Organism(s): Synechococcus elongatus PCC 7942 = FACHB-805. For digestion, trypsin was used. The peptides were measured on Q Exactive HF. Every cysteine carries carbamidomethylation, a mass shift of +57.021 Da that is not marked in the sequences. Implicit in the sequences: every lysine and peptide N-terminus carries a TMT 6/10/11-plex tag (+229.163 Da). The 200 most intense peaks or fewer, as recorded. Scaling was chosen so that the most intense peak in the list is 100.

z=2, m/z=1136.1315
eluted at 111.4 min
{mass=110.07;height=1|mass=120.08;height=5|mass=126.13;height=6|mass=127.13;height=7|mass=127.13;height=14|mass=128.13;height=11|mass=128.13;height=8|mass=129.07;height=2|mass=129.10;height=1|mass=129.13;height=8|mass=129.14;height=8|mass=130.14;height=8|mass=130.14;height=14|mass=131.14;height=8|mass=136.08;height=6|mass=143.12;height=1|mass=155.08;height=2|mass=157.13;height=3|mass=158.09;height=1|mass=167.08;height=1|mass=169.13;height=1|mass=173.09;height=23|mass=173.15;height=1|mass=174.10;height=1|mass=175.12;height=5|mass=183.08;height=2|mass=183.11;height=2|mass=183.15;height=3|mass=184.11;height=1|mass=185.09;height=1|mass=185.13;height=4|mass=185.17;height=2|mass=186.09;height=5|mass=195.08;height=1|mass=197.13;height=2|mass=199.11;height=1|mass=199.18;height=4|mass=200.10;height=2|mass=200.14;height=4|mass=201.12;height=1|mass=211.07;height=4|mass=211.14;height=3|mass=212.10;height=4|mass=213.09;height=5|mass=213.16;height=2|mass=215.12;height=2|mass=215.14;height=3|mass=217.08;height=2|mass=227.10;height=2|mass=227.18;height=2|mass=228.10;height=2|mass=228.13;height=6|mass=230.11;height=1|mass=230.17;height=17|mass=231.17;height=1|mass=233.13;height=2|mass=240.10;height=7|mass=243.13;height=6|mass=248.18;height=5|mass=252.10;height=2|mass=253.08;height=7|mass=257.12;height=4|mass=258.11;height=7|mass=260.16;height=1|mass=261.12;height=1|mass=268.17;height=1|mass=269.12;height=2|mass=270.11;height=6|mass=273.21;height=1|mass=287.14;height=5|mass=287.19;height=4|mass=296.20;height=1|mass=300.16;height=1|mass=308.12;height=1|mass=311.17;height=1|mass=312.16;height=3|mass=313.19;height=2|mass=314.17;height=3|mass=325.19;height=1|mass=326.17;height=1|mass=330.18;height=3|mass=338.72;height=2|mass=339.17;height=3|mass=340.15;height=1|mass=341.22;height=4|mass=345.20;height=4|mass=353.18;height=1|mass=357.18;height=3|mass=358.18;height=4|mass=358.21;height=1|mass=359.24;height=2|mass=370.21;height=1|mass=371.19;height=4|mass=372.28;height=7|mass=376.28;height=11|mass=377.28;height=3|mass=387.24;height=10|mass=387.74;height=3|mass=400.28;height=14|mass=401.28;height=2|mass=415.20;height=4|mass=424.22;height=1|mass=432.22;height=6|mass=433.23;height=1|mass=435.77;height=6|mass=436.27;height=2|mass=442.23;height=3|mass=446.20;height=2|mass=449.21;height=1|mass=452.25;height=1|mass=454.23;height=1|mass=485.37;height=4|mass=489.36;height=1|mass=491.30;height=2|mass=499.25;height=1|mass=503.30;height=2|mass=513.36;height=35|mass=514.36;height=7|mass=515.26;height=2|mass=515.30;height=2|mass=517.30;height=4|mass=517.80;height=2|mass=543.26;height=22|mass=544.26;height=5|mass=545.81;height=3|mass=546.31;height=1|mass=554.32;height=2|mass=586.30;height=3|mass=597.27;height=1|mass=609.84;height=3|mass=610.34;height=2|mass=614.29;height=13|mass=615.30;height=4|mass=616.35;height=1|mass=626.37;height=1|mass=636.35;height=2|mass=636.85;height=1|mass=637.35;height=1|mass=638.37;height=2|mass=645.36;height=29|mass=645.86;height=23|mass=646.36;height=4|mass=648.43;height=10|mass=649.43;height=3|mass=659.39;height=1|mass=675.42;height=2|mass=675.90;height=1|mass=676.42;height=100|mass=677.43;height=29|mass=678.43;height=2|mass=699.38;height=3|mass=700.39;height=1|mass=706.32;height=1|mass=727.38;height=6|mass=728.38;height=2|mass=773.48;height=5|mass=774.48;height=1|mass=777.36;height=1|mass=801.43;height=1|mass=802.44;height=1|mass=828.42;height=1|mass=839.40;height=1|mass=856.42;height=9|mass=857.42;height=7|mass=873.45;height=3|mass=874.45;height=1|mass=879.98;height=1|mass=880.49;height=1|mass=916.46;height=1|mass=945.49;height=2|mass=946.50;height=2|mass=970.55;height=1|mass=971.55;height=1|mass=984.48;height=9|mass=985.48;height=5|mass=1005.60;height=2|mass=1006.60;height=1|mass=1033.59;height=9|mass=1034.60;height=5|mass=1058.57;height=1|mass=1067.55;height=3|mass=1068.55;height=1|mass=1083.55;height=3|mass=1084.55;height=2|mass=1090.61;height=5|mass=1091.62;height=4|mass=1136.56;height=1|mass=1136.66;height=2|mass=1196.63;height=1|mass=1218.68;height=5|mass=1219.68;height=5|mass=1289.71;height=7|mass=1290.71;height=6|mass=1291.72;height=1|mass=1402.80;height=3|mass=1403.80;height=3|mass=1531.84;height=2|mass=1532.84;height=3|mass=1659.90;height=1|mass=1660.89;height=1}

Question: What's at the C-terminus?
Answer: Residue: glycine (G).

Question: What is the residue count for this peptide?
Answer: It has 19 residues.

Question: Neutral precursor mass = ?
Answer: In daltons, 2270.248, from (m/z − 1.00728) × 2.

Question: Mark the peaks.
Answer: 126.13 (reporter), 127.13 (reporter), 127.13 (reporter), 128.13 (reporter), 128.13 (reporter), 129.13 (reporter), 129.14 (reporter), 130.14 (reporter), 130.14 (reporter), 131.14 (reporter), 136.08 (imm(Y)), 155.08 (y2-H2O), 157.13 (internal-AL-CO), 158.09 (internal-GQ-CO), 173.09 (y2), 174.10 (y2 M+1), 184.11 (internal-NP-CO), 185.13 (internal-AL), 185.17 (internal-VL-CO), 186.09 (internal-GQ), 199.18 (internal-IL-CO), 200.10 (internal-QA), 200.14 (internal-QV-CO), 212.10 (internal-NP), 213.16 (internal-VL), 215.14 (internal-LE-CO), 227.18 (internal-IL), 228.13 (internal-QV), 230.11 (internal-EQ-CO), 230.17 (whole tag), 231.17 (whole tag M+1), 233.13 (internal-YP-CO), 240.10 (internal-EQ-H2O), 243.13 (internal-LE), 257.12 (internal-GQA), 258.11 (internal-EQ), 261.12 (internal-YP), 269.12 (y3-H2O), 270.11 (y3-NH3), 287.14 (y3), 287.19 (b1), 313.19 (internal-QAL), 314.17 (internal-ALE), 325.19 (internal-INP), 339.17 (internal-EQV-H2O), 341.22 (internal-QVL), 353.18 (internal-LEQ-H2O), 357.18 (internal-EQV), 358.18 (internal-YPP), 370.21 (internal-GQAL), 371.19 (internal-LEQ), 372.28 (a2), 400.28 (b2), 401.28 (b2 M+1), 415.20 (internal-PPYG), 442.23 (internal-QALE), 446.20 (internal-PYGQ), 485.37 (a3), 513.36 (b3), 514.36 (b3 M+1), 543.26 (internal-PPYGQ), 544.26 (internal-PPYGQ M+1), 614.29 (internal-PPYGQA), 615.30 (internal-PPYGQA M+1), 648.43 (a4), 649.43 (a4 M+1), 676.42 (b4), 677.43 (b4 M+1), 678.43 (b4 M+2), 773.48 (b5), 774.48 (b5 M+1), 1005.60 (a7), 1006.60 (a7 M+1), 1033.59 (b7), 1034.60 (b7 M+1), 1090.61 (b8), 1091.62 (b8 M+1), 1218.68 (b9), 1219.68 (b9 M+1), 1289.71 (b10), 1290.71 (b10 M+1), 1291.72 (b10 M+2), 1402.80 (b11), 1403.80 (b11 M+1), 1531.84 (b12), 1532.84 (b12 M+1), 1659.90 (b13)

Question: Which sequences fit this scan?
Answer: GILYPPYGQALEQVLINPG [0.99]

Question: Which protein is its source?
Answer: Methylthioribose-1-phosphate isomerase (mtnA, Q31LP7), residues 330 to 348.

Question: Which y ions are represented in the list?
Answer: y2 and y3.

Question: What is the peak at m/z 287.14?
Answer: m/z 287.14 is labelled y3, which refers to the last 3 residues (NPG), charge 1+.

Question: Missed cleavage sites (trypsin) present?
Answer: Missed sites: 0.